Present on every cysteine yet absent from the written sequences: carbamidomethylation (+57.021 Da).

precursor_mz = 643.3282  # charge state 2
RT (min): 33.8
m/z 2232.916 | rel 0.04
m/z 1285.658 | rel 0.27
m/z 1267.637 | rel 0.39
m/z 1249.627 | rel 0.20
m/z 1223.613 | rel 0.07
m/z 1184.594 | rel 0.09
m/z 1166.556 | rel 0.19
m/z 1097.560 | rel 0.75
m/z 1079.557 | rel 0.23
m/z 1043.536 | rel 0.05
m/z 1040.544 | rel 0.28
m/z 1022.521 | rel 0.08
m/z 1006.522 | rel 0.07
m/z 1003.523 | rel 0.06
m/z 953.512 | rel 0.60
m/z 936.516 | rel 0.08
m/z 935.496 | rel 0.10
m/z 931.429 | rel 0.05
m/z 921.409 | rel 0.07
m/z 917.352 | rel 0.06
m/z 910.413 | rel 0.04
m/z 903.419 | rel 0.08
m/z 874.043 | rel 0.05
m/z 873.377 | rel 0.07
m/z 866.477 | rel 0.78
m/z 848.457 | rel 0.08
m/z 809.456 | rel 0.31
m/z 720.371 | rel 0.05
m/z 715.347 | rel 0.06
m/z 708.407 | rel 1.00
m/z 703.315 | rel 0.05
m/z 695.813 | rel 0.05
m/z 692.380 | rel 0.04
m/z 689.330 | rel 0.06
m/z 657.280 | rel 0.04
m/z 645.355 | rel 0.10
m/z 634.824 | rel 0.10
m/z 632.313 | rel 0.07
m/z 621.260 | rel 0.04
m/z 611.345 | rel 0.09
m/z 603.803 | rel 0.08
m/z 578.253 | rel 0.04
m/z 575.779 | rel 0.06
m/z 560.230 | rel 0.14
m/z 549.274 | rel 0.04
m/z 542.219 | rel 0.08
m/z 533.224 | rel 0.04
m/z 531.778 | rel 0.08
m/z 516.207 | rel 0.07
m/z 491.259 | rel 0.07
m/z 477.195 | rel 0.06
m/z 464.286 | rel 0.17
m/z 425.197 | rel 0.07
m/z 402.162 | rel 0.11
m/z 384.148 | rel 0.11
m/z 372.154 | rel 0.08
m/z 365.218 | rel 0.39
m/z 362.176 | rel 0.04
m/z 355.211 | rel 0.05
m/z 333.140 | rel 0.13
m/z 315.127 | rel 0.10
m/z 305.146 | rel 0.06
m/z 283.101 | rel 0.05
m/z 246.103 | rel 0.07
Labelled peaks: y3 +FAK (365.218), y4 +V (464.286), y6 +PF (708.407), y7 +T (809.456), y8 +G (866.477), y9 +S (953.512), y10 +S (1040.544), y11 +G (1097.560), y12 +S (1184.594), b4 (333.140), b6 +SG (477.195), y9-H2O (935.496), y10-H2O (1022.521), y11-H2O (1079.557), b4-H2O (315.127), b5-H2O (402.162), b7-H2O (560.230), b8-H2O (657.280), b10-H2O (903.419), a4 (305.146)
Best match: TSGSSGTPFVFAK
Probability correct: 99%
Mods: none | Calculated monoisotopic mass: 1284.6350 Da | Mass error: +5.3 ppm | Bonds covered: 9 of 12 | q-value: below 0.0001 | Measured neutral mass: 1284.642 Da | Stretches of unproven order: P8-F9, F11-K13

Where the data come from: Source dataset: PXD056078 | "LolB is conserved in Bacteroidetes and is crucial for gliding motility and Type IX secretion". organism=Flavobacterium johnsoniae. Proteolysis: trypsin. Which instrument? timsTOF Pro.